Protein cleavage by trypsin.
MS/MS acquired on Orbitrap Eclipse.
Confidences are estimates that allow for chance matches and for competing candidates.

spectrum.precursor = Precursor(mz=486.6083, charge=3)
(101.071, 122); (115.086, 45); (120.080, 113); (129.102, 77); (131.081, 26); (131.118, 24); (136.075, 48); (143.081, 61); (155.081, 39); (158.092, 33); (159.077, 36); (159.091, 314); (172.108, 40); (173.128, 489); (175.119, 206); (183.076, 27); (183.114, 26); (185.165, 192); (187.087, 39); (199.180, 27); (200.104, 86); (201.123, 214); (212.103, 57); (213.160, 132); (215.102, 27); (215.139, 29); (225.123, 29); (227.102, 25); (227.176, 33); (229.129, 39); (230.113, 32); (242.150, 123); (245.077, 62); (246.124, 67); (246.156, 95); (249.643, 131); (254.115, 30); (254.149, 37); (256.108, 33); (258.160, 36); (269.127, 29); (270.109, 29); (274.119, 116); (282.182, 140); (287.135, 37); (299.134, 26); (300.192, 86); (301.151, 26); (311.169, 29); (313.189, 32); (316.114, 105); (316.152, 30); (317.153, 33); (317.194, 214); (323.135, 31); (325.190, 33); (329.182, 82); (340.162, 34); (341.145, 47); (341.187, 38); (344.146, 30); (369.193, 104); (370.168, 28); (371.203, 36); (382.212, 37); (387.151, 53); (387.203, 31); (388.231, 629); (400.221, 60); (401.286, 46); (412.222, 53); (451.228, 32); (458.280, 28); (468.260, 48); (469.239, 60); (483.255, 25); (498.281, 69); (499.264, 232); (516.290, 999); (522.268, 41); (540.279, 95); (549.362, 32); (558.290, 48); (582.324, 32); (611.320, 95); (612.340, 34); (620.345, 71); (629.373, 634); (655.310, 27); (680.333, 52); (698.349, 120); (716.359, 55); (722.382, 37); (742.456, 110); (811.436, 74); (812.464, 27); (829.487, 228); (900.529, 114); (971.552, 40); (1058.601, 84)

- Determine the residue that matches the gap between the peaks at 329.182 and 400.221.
  Spacing 71.039 -> alanine (A), residue mass 71.037.

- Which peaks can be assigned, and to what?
  * 175.12 = y1 +R
* 246.16 = y2 +A
* 317.19 = y3 +A
* 388.23 = y4 +A
* 516.29 = y5 +Q
* 629.37 = y6 +L
* 742.46 = y7 +L
* 829.49 = y8 +S
* 900.53 = y9 +A
* 1058.60 = y11 +SA
* 201.12 = b2 +SL
* 329.18 = b3 +Q
* 400.22 = b4 +A
* 558.29 = b6 +SA
* 716.36 = b8 +AS
* 158.09 = y1-NH3
* 229.13 = y2-NH3
* 371.20 = y4-NH3
* 499.26 = y5-NH3
* 612.34 = y6-NH3
* 812.46 = y8-NH3
* 620.35 = y13-H2O^2
* 183.11 = b2-H2O
* 311.17 = b3-H2O
* 382.21 = b4-H2O
* 469.24 = b5-H2O
* 540.28 = b6-H2O
* 611.32 = b7-H2O
* 698.35 = b8-H2O
* 811.44 = b9-H2O
* 173.13 = a2
* 115.09 = internal AA-CO
* 131.08 = internal AS-CO
* 143.08 = internal AA
* 159.08 = internal AS
* 172.11 = internal QA-CO
* 199.18 = internal LL-CO
* 200.10 = internal QA
* 212.10 = internal ASA-H2O
* 227.18 = internal LL
* 230.11 = internal ASA
* 242.15 = internal LQ
* 269.13 = internal QAS-H2O
* 287.14 = internal QAS
* 301.15 = internal ASAA
* 313.19 = internal LQA
* 101.07 = immonium Q

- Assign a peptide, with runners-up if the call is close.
  SLQASAASLLQAAAR (0.99)

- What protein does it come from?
  Homeodomain-like domain protein (TGME49_233160, A0A125YTX0), residues 797 to 811.

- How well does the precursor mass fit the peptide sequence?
  The mass error is +2.2 ppm, as the calculated m/z is 486.6072.

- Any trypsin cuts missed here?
  The peptide contains none.